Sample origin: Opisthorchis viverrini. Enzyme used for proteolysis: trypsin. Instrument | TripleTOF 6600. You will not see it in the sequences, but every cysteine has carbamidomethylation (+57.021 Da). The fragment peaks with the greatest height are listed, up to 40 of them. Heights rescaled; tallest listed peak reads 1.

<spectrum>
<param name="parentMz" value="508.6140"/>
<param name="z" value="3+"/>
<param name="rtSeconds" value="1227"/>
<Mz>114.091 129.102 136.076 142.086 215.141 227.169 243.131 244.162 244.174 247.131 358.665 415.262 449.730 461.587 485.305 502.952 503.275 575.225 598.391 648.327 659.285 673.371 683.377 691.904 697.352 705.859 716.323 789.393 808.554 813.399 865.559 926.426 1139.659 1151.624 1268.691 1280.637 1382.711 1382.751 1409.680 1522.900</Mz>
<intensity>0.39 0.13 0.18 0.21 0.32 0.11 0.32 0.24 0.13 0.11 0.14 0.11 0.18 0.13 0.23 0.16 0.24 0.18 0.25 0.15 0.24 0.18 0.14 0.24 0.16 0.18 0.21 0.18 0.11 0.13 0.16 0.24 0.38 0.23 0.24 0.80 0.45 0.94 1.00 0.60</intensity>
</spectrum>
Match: (+42.01)-VNEHHGPIIIQPK (prob. 99%)
Chemical formula: C69H110N20O19
Matched intensity: 52%
Bonds covered: 8 of 12
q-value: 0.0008
Assignments: {"244.162": "y2", "485.305": "y4", "598.391": "y5", "808.554": "y7", "865.559": "y8", "1139.659": "y10", "1268.691": "y11", "1382.751": "y12", "691.904": "y12(2+)", "461.587": "y12(3+)", "142.086": "b1", "659.285": "b5", "716.323": "b6", "358.665": "b6(2+)", "926.426": "b8", "1280.637": "b11", "129.102": "y1-H2O", "683.377": "y12-NH3(2+)", "114.091": "a1", "502.952": "parent-NH3(3+)"}